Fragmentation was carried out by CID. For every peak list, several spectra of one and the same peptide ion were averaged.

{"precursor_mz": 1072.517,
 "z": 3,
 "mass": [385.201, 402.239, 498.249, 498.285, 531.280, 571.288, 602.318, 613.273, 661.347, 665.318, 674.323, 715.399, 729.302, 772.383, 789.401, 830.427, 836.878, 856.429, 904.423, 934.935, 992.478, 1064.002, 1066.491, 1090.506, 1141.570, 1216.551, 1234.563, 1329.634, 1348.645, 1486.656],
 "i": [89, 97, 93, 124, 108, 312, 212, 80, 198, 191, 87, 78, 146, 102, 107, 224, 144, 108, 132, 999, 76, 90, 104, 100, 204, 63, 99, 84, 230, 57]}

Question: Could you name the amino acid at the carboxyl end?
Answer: Arginine, R.

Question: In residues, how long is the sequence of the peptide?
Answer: Peptide length = 31 residues.

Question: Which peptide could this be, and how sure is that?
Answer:
  PTSVLYGADWGSIPVSVDDDPDVDIAEGAVR [0.99]

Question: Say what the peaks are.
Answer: 402.239 y4, 531.280 y5, 602.318 y6, 715.399 y7, 830.427 y8, 1141.570 y11, 571.288 y11++, 1486.656 y14, 836.878 y16++, 934.935 y18++, 385.201 b4, 498.285 b5, 661.347 b6, 789.401 b8, 904.423 b9, 1090.506 b10, 1234.563 b12, 1216.551 b12-H2O, 1329.634 b13-H2O, 1066.491 parent-H2O+++, 498.249 int. PVSVD, 613.273 int. PVSVDD